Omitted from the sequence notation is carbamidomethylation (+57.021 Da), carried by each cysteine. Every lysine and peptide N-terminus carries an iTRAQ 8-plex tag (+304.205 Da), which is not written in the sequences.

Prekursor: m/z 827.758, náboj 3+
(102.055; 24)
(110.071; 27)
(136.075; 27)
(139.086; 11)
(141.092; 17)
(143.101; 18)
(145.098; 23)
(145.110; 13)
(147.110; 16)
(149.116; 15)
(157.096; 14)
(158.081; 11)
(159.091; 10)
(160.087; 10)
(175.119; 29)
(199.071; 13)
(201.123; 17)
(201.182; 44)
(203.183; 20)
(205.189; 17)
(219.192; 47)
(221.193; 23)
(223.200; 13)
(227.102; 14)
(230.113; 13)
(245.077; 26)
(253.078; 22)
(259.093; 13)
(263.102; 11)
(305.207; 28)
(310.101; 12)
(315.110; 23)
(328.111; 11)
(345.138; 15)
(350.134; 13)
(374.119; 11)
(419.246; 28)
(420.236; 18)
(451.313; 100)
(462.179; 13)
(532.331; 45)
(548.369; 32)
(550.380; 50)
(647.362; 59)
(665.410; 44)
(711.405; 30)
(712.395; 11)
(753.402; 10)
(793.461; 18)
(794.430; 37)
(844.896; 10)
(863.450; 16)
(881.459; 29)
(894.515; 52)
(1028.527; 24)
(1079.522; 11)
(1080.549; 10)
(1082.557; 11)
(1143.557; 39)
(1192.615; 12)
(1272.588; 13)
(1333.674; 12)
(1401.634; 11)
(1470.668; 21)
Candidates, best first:
1) NLDFSFDEESVTQDVK 99%
Calculated monoisotopic mass: 2480.2532 Da; Share of listed intensity explained: 47%; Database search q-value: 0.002; Protein: Neural-cadherin (C7M84_013360, A0A3R7PEK9); Species: Penaeus vannamei; Neutral mass: 2480.252 Da
Explained peaks: y1 (451.313), y2 (550.380), y3 (665.410), y4 (793.461), y5 (894.515), b1 (419.246), b2 (532.331), b3 (647.362), b4 (794.430), b5 (881.459), b6 (1028.527), b7 (1143.557), b8 (1272.588), b9 (1401.634), y8-NH3 (1192.615), b5-H2O (863.450), b10-H2O (1470.668), int TQD (345.138), int DFS (350.134), imm(E) (102.055), whole tag (305.207)

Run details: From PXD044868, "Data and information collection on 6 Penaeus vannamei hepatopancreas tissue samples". Taxon: Penaeus vannamei. The sample: material: hepatopancreas; treatment: white spot syndrome virus infection; time: 12 h post infection. Digestion: trypsin. The mass spectrometer used for acquisition was Q Exactive HF.